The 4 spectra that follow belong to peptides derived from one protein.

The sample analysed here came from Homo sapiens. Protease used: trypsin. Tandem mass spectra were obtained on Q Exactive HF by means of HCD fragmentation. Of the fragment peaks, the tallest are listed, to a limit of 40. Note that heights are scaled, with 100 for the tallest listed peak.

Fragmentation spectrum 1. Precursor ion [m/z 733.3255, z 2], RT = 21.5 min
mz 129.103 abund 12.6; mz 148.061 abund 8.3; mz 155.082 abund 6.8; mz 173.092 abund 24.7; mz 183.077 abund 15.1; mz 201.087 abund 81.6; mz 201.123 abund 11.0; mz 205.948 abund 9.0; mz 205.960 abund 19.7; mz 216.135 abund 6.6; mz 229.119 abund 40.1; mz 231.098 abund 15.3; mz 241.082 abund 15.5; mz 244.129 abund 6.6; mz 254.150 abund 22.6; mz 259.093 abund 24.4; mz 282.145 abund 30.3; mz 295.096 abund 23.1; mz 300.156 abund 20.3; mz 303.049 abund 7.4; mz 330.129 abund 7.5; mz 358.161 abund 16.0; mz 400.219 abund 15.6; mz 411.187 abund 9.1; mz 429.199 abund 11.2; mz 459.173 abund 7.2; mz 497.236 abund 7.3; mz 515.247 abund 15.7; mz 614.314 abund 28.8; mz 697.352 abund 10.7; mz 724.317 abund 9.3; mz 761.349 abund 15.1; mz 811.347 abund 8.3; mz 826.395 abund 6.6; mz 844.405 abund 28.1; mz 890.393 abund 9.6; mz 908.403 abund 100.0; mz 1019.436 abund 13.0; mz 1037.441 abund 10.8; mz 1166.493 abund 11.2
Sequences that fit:
  EAVEEPSSKDVM(+15.99)E	very high
Peak identities:
148.061: y1
173.092: a2
183.077: b2-H2O
201.087: b2
201.123: internal VE-CO
216.135: internal SK
229.119: internal VE
231.098: y2-CH4SO
241.082: internal EE-H2O
244.129: internal KD
259.093: internal EE
282.145: b3-H2O
295.096: y2
300.156: b3
358.161: internal VEE
400.219: internal PSSK
411.187: b4-H2O
429.199: b4
515.247: internal PSSKD
614.314: internal PSSKDV
724.317: y6
811.347: y7
844.405: y8-CH4SO
890.393: y8-H2O
908.403: y8
1019.436: y9-H2O
1037.441: y9
1166.493: y10

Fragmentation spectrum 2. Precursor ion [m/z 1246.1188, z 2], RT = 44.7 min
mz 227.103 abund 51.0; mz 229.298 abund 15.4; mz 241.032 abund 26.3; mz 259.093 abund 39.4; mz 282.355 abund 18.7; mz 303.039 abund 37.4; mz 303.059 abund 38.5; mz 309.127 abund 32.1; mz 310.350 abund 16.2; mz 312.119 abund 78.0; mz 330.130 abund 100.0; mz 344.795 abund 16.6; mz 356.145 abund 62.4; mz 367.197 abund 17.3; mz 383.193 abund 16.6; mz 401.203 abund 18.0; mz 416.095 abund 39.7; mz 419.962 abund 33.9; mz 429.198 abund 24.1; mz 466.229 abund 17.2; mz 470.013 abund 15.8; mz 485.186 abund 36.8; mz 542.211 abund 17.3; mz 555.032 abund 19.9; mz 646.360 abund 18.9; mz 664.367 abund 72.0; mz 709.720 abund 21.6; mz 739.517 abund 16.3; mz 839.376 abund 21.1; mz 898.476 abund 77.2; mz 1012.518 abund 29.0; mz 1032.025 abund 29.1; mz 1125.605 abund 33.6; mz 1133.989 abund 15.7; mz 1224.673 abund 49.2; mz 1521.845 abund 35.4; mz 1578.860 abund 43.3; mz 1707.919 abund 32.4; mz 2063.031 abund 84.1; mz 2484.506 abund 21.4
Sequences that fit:
  EEAVPEEEGPTVVLNPHPSLGYK	high
Peak identities:
227.103: internal PE
259.093: b2
312.119: b3-H2O
330.130: b3
356.145: internal PEE
367.197: y3
401.203: a4
429.198: b4
485.186: internal PEEE
542.211: internal PEEEG
646.360: y6-H2O
664.367: y6
898.476: y8
1012.518: y9
1032.025: y19 2+
1125.605: y10
1224.673: y11
1521.845: y14
1578.860: y15
1707.919: y16
2063.031: y19

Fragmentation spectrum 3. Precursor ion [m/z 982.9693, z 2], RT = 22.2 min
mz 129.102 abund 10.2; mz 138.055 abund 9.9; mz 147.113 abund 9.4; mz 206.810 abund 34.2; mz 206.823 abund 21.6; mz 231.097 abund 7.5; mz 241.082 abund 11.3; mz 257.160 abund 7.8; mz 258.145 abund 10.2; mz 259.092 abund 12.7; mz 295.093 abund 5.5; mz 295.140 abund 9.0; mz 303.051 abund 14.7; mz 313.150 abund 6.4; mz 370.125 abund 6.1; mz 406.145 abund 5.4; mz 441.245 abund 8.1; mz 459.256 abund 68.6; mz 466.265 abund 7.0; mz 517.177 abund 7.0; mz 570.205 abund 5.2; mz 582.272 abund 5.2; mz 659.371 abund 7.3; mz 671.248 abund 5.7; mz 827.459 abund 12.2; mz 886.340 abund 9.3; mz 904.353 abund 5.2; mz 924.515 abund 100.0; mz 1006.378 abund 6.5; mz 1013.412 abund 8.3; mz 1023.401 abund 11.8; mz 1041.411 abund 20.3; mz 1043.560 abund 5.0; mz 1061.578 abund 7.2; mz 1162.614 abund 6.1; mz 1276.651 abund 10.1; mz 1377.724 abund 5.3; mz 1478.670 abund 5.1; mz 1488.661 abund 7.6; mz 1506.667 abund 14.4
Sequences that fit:
  EEEEATNTHPPASLPSQK	very high
Peak identities:
129.102: y1-H2O
147.113: y1
231.097: a2
241.082: b2-H2O
257.160: y2-H2O
258.145: y2-NH3
259.092: b2
295.140: internal PSQ-H2O
313.150: internal PSQ
370.125: b3-H2O
441.245: y4-H2O
459.256: y4
466.265: internal PPASL
517.177: b4
570.205: b5-H2O
659.371: y6
671.248: b6-H2O
827.459: y8
886.340: b8-H2O
904.353: b8
924.515: y9
1013.412: a9
1023.401: b9-H2O
1041.411: b9
1043.560: y10-H2O
1061.578: y10
1162.614: y11
1377.724: y13
1478.670: a14
1488.661: b14-H2O
1506.667: b14

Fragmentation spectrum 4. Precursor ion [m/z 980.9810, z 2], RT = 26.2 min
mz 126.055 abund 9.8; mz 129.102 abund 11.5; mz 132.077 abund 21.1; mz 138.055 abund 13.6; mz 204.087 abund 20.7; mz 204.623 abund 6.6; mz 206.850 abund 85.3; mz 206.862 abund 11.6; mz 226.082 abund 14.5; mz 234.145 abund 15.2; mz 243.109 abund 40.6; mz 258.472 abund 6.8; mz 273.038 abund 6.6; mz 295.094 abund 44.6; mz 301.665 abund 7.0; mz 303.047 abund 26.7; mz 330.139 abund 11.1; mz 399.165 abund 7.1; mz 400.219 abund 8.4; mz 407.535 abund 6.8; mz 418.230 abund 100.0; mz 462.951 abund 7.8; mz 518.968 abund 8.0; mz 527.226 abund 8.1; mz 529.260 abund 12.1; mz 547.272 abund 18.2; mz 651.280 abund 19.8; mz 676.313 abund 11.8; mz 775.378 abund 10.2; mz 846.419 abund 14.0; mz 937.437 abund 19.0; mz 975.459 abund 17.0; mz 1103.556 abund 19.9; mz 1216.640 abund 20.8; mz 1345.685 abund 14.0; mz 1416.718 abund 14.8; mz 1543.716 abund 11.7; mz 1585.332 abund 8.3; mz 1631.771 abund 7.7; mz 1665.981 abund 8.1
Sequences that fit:
  NQSSQAELKEAVEEPSSK	very high
Peak identities:
129.102: y1-H2O
226.082: b2-NH3
234.145: y2
243.109: b2
330.139: b3
399.165: b4-H2O
400.219: y4-H2O
418.230: y4
527.226: b5-H2O
529.260: y5-H2O
547.272: y5
676.313: y6
775.378: y7
846.419: y8
975.459: y9
1103.556: y10
1216.640: y11
1345.685: y12
1416.718: y13
1543.716: b14

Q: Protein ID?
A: Chromogranin-A (CHGA, P10645).

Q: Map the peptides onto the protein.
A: NQSSQAELKEAVEEPSSK (110-127), EAVEEPSSKDVME (119-131), EEEEATNTHPPASLPSQK (176-193), EEAVPEEEGPTVVLNPHPSLGYK (241-263).

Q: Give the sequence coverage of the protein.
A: 14%, that is 63 of 457 residues.